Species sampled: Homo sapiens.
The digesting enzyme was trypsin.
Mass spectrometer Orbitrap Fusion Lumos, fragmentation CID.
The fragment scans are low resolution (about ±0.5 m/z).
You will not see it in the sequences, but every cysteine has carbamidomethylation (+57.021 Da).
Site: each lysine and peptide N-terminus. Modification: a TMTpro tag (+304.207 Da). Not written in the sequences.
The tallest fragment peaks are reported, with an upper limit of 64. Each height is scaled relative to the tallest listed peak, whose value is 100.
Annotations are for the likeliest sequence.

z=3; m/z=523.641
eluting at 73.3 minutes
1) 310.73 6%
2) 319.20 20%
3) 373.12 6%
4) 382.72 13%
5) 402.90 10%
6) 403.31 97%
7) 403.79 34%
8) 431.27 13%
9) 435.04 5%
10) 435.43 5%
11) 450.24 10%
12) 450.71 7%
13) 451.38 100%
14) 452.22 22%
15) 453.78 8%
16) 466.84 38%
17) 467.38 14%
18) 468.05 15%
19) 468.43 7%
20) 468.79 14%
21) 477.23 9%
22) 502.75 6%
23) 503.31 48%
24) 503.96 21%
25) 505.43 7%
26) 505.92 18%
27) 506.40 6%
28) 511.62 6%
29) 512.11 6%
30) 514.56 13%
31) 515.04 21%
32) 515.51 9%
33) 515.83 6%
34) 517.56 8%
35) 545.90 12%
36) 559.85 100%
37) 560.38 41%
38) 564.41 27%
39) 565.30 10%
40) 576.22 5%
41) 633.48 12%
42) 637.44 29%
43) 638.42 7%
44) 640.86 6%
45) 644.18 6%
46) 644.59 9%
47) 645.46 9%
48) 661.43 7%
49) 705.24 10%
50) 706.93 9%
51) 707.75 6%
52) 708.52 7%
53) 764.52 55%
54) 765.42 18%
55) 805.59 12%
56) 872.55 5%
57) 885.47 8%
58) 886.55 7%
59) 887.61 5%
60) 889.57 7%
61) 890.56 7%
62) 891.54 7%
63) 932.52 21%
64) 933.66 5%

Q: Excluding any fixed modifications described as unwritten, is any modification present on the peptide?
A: No.

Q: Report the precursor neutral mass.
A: Taking the proton mass 1.00728 off the m/z and then multiplying by 3 gives 1567.901 Da.

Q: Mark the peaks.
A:
ion	m/z
y1	451.38
y2	637.44
y3	708.52
y4	805.59
y4^2+	403.31
y5^2+	468.79
b2	505.43
b3	633.48
b4	764.52
b4^2+	382.72
b5^2+	431.27
b6	932.52
b6^2+	466.84
b7^2+	559.85
y1 M+1	452.22
y2 M+1	638.42
b4 M+1	765.42
b6 M+1	933.66

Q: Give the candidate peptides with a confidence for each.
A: LSQMPAWK
Estimated probability: 0.99

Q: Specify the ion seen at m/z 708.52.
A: At m/z 708.52: y3, corresponding to the last 3 residues (AWK), charge 1+.

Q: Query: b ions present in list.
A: b2, b3, b4, b5, b6 and b7.

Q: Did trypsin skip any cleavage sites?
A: Missed sites: 0.

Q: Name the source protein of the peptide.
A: Phostensin (PPP1R18, Q6NYC8), residues 33 to 40.